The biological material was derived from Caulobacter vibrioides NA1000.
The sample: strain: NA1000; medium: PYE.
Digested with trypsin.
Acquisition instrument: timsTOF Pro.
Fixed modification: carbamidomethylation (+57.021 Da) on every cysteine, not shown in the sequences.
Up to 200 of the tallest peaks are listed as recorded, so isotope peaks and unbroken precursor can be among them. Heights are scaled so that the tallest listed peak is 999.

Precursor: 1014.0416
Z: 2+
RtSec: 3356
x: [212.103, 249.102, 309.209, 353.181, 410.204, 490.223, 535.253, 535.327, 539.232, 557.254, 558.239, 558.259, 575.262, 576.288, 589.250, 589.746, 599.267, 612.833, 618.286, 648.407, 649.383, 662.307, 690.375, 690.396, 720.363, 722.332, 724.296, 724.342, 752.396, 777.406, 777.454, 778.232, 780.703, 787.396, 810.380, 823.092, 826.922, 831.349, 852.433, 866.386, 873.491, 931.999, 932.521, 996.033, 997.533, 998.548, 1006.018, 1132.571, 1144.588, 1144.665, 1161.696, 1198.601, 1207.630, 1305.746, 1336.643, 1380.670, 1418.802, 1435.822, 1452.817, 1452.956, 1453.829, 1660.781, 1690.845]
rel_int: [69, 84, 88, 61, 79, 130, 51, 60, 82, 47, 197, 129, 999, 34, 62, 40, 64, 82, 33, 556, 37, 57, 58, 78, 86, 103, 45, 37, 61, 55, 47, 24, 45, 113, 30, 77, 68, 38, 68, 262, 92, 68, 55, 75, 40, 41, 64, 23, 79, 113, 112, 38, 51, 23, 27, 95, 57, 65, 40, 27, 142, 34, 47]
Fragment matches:
575.26	y5
722.33	y6
866.39	y8
535.33	b5
648.41	b6
1161.70	b11
1305.75	b13
1452.82	b14
557.25	y5-H2O
558.24	y5-NH3
1144.67	b11-NH3
Top candidate: LNLPPLPTTTIGSFPQTTE
Estimated probability: 85%
Not ruled out: something unlisted - 15%
Modifications: none | Monoisotopic mass: 2026.0623 Da | Precursor mass error: +3.1 ppm | Matched intensity: 44% | Bond coverage: 5 of 18 | Protein match: 5-methyltetrahydropteroyltriglutamate--homocysteine methyltransferase (metE, Q9AAW1)